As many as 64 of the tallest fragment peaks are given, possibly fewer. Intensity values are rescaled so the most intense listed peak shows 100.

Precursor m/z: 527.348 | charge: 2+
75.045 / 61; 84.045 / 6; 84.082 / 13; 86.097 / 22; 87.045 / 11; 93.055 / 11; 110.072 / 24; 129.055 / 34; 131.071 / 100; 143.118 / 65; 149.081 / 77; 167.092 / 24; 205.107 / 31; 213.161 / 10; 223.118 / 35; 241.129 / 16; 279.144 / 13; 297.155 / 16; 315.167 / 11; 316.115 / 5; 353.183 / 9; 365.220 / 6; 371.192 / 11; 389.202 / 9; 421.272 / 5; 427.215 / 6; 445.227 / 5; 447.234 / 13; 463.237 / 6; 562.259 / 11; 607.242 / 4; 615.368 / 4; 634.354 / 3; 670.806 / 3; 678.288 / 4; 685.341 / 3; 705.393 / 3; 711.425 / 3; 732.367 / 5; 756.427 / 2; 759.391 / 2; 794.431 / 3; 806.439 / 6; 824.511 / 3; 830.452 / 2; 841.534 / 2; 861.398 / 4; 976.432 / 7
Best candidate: VIIILNGRR
How sure: very likely
Lower-ranked matches: n/a
Modifications: none | Monoisotopic mass: 1052.6818 Da | Explained intensity: 7% | Protein match: 60S ribosomal protein L27 (PF3D7_1460700, Q8IKM5) | Neutral mass: 1052.681 Da | Stretches of unproven order: V1-I2, L5-R9
Annotated peaks: 86.097: Imm-L/I; 213.161: b2; 421.272: y7++; 615.368: y5; 711.425: y6-NH3; 824.511: y7-NH3; 841.534: y7

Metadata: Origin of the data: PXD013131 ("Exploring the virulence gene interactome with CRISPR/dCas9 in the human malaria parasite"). The sample was sourced from Plasmodium falciparum 3D7. Experimental condition: strain: 3D7. Digestion of the proteins employed trypsin. Acquired on Q Exactive HF-X with HCD.